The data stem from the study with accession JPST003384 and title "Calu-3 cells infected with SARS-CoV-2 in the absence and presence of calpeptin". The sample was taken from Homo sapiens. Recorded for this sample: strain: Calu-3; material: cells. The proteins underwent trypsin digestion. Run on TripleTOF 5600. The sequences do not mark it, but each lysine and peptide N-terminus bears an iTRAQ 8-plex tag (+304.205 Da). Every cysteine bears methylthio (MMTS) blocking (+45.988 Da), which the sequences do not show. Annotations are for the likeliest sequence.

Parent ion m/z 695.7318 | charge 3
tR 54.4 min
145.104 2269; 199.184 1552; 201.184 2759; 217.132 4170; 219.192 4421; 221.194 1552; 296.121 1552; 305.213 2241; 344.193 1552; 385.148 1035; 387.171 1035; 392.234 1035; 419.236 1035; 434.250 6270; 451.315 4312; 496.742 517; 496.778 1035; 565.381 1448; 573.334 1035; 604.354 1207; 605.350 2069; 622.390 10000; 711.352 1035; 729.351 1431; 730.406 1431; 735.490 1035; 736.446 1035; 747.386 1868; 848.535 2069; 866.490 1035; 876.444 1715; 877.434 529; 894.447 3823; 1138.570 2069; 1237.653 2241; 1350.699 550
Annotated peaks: 451.315: y1 +K, 622.390: y3 +GN, 848.535: y5 +IL, 434.250: b1 +E, 747.386: b4 +PES, 894.447: b5 +F, 1138.570: b7 +PF, 1237.653: b8 +V, 1350.699: b9 +I, 605.350: y3-NH3, 876.444: b5-H2O, 344.193: int PFV, 305.213: tag ion
Suggested sequence: EPESFPFVILGNK
Chance of being right: 99%
Next best: none
Modifications: only the fixed ones
Theoretical neutral mass: 2084.1768 Da
Precursor error: -1.5 ppm
Intensity explained: 54%
Bond coverage: 8 of 12
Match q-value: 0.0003
Protein match: Ras-related protein Rab-9A (RAB9A, P51151)
Stretches of unproven order: P2-S4, P6-F7, G11-N12